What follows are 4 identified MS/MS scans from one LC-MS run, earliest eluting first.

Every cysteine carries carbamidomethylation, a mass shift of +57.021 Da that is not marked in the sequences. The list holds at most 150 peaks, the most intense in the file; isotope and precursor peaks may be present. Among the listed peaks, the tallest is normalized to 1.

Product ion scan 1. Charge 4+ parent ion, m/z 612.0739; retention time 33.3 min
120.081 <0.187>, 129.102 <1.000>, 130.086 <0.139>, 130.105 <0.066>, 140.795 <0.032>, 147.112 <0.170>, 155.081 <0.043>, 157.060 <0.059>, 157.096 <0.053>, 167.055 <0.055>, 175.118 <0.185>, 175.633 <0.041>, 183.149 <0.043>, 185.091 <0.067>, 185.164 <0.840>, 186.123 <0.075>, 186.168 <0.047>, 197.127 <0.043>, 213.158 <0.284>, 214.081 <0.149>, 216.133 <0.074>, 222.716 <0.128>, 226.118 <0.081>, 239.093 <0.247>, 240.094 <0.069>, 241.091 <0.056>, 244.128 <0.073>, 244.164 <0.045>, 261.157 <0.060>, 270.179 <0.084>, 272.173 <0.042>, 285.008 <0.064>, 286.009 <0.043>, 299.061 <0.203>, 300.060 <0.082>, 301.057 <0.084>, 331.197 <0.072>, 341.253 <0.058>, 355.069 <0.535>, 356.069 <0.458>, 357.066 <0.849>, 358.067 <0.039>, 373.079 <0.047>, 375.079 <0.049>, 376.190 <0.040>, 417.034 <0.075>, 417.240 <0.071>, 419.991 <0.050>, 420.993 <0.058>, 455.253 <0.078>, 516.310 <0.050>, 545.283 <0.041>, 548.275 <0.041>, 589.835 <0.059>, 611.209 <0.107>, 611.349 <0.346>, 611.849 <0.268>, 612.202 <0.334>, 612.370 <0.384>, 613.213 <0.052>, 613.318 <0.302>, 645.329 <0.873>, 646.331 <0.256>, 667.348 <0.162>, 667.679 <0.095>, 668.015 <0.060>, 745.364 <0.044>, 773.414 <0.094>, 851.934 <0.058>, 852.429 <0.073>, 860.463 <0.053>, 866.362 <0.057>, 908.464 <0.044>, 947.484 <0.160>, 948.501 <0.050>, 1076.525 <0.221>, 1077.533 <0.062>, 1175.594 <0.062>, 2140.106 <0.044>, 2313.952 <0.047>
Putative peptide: LVGSSPSLGKENVVESSKPTAGGSR isolated at M+2
Chance of being right: 99%
Share of listed intensity explained: 32%
Identified fragments:
175.118: y1+
376.190: y4+
548.275: y6+
645.329: y7+
947.484: y10+
1076.525: y11+
1175.594: y12+
851.934: y17++
667.348: y20+++
213.158: b2+
270.179: b3+
948.501: b19++
455.253: b10-NH3++
185.164: a2+
226.118: int(VGS-H2O)
244.128: int(VGS)
186.168: a2+ 13C
646.331: y7+ 13C
667.679: y20+++ 13C
668.015: y20+++ 13C2
852.429: y17++ 13C
1077.533: y11+ 13C

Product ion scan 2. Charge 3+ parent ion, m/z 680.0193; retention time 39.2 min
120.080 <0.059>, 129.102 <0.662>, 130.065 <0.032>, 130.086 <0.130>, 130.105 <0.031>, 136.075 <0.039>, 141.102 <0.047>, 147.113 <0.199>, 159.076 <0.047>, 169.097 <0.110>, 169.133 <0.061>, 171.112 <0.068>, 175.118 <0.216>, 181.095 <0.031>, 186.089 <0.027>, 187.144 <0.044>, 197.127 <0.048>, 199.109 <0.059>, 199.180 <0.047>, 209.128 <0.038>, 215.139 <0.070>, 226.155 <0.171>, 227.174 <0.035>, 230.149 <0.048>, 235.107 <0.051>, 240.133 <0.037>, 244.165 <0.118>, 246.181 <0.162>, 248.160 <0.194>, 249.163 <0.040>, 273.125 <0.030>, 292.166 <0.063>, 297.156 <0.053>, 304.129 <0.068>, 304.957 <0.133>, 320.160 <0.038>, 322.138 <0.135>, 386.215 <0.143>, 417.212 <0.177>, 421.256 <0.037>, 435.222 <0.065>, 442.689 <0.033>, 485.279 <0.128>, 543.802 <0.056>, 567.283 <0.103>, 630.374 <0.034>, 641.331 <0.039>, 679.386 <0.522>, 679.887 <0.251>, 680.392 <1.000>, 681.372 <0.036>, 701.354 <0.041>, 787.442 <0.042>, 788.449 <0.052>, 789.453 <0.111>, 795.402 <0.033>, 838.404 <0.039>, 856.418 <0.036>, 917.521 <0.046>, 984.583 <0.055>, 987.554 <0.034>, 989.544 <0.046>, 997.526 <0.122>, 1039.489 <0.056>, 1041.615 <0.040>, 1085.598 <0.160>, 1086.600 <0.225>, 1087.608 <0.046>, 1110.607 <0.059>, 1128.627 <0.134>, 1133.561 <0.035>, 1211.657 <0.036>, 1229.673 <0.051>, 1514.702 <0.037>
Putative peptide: KPTPVFSQISNHSEVPNR isolated at M+1
Chance of being right: 90%
Share of listed intensity explained: 17%
Identified fragments:
175.118: y1+
386.215: y3+
485.279: y4+
701.354: y6+
838.404: y7+
1039.489: y9+
226.155: b2+
1085.598: b10+
209.128: b2-NH3+
120.080: F immonium
1086.600: b10+ 13C
1087.608: b10+ 13C2

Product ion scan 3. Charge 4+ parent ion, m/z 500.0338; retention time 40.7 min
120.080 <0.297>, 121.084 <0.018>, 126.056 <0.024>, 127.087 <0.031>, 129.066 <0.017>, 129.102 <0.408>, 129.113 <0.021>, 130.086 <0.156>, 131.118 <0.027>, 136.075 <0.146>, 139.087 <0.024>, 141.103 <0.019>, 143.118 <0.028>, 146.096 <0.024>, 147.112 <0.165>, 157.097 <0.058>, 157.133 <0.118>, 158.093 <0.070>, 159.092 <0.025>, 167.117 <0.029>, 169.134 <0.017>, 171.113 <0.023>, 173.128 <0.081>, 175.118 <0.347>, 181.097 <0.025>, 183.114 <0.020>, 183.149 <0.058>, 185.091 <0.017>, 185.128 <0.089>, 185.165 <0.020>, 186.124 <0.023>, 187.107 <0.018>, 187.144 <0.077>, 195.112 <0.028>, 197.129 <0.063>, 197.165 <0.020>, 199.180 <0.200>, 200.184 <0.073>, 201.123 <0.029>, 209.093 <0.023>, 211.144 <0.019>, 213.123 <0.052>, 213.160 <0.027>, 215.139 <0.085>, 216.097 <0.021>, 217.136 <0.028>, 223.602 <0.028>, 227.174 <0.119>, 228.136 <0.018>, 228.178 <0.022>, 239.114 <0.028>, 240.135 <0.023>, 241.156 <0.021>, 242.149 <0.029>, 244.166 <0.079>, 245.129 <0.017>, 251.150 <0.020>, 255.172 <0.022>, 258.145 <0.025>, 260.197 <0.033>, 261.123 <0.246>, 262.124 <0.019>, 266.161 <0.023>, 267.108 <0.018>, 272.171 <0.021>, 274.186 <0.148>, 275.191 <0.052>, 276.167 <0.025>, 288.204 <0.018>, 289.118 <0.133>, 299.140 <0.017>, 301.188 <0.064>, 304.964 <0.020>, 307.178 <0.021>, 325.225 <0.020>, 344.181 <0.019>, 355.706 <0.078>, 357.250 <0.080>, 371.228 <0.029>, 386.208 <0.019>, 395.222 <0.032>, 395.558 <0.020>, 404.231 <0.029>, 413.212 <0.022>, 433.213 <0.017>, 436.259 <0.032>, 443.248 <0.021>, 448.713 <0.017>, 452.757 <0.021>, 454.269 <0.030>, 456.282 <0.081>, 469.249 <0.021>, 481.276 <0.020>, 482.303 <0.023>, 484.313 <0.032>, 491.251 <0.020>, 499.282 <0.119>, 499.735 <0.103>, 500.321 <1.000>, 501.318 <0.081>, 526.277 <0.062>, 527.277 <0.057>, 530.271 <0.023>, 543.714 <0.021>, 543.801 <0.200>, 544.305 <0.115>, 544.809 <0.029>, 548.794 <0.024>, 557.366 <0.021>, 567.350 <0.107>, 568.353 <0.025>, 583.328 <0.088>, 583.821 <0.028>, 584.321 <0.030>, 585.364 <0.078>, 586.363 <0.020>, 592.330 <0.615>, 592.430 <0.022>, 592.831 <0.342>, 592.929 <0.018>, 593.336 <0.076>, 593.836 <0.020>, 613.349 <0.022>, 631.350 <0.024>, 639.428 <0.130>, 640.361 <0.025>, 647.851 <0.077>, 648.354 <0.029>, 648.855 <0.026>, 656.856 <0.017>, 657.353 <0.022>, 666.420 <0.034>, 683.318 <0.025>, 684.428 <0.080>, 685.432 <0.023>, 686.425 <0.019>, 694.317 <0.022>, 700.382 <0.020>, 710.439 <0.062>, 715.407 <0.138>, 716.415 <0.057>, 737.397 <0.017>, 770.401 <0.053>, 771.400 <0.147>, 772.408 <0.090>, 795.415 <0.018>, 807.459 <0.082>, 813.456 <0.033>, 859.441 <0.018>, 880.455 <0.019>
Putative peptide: KIEITVEPSQRPGTAITR isolated at M+1
Chance of being right: 98%
Share of listed intensity explained: 30%
Identified fragments:
175.118: y1+
276.167: y2+
715.407: y7+
436.259: y8++
543.801: y10++
592.330: y11++
395.222: y11+++
656.856: y12++
371.228: b3+
484.313: b4+
585.364: b5+
684.428: b6+
158.093: y1-NH3+
186.124: y3-H2O++
583.328: y11-H2O++
583.821: y11-NH3++
647.851: y12-H2O++
567.350: b5-H2O+
666.420: b6-H2O+
557.366: a5+
344.181: int(EIT)
443.248: int(EITV)
469.249: int(PSQR)
129.113: R immonium
395.558: y11+++ 13C
544.305: y10++ 13C
544.809: y10++ 13C2
568.353: b5-H2O+ 13C
584.321: y11-NH3++ 13C
586.363: b5+ 13C
592.831: y11++ 13C
593.336: y11++ 13C2
593.836: y11++ 13C3
648.354: y12-H2O++ 13C
648.855: y12-H2O++ 13C2
657.353: y12++ 13C
685.432: b6+ 13C
716.415: y7+ 13C

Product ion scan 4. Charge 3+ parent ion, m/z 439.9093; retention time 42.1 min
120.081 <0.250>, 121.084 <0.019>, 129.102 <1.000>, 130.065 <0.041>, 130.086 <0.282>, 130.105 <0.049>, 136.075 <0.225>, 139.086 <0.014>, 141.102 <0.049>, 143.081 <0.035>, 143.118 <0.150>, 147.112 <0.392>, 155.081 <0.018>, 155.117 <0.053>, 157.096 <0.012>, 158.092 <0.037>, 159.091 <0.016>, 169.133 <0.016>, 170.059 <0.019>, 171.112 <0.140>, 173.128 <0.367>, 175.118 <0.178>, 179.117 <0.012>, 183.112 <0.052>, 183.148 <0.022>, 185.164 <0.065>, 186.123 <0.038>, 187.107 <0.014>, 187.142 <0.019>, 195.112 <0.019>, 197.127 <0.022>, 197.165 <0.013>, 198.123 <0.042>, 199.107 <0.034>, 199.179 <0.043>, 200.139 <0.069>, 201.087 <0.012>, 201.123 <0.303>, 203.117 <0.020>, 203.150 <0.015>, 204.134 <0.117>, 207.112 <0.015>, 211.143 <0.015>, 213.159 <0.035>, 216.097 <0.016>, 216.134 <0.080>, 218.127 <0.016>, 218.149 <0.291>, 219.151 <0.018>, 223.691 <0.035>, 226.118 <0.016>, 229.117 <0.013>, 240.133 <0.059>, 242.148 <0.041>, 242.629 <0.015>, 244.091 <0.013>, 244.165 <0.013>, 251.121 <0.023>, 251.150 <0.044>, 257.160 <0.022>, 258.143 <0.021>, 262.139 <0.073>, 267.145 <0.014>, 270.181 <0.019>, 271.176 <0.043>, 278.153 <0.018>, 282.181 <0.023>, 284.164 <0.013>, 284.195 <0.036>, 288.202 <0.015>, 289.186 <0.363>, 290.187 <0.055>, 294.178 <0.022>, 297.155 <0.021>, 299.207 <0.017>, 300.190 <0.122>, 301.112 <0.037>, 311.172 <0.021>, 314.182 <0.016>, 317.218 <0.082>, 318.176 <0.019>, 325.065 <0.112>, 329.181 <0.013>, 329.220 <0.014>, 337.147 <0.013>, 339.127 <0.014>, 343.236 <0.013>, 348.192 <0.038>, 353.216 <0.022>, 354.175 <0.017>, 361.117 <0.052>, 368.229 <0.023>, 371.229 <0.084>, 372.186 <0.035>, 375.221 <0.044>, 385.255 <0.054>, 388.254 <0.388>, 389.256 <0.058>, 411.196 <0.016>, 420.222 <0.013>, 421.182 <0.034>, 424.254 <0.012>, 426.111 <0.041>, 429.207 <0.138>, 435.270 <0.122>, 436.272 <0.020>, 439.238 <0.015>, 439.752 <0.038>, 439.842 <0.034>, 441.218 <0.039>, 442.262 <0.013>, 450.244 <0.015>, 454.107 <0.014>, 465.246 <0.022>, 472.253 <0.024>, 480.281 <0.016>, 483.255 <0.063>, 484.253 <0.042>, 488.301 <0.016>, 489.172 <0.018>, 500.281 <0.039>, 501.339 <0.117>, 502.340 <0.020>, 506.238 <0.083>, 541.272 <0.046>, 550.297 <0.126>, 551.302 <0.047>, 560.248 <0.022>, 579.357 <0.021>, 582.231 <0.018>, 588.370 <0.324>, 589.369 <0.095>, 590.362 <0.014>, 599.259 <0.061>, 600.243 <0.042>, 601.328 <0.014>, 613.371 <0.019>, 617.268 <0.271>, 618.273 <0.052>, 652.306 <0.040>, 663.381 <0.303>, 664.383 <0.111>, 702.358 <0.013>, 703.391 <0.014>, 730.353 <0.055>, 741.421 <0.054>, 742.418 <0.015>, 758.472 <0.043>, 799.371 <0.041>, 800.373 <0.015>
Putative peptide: KQN(+0.98)GMGLSIVAAK
Chance of being right: 98%
Share of listed intensity explained: 59%
Identified fragments:
147.112: y1+
218.149: y2+
289.186: y3+
388.254: y4+
501.339: y5+
588.370: y6+
758.472: y8+
257.160: b2+
372.186: b3+
429.207: b4+
560.248: b5+
617.268: b6+
730.353: b7+
129.102: y1-H2O+
130.086: y1-NH3+
200.139: y2-H2O+
201.123: y2-NH3+
271.176: y3-H2O+
371.229: y4-NH3+
240.133: b2-NH3+
120.081: b2-H2O++
354.175: b3-H2O+
411.196: b4-H2O+
599.259: b6-H2O+
600.243: b6-NH3+
799.371: b8-H2O+
702.358: a7+
143.081: int(AA)
143.118: int(GL-CO)
171.112: int(GL)
185.164: int(IV-CO)
213.159: int(IV)
216.097: int(QN(+0.98)-CO)
242.148: int(VAA)
244.091: int(QN(+0.98))
258.143: int(GLS)
282.181: int(SIV-H2O)
284.195: int(IVA)
300.190: int(SIV)
301.112: int(QN(+0.98)G)
361.117: int(N(+0.98)GMG)
130.105: y1-H2O+ 13C
219.151: y2+ 13C
290.187: y3+ 13C
389.256: y4+ 13C
502.340: y5+ 13C
589.369: y6+ 13C
618.273: b6+ 13C
800.373: b8-H2O+ 13C

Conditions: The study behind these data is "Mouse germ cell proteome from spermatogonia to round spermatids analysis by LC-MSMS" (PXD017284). Biological source: Mus musculus. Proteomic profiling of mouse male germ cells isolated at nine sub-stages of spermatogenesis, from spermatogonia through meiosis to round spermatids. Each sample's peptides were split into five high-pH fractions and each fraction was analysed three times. Conditions of this sample: material: male germ cells; fraction: fraction 4. The proteins had been digested by trypsin. The mass spectrometer used was Q Exactive HF, with HCD as the fragmentation method.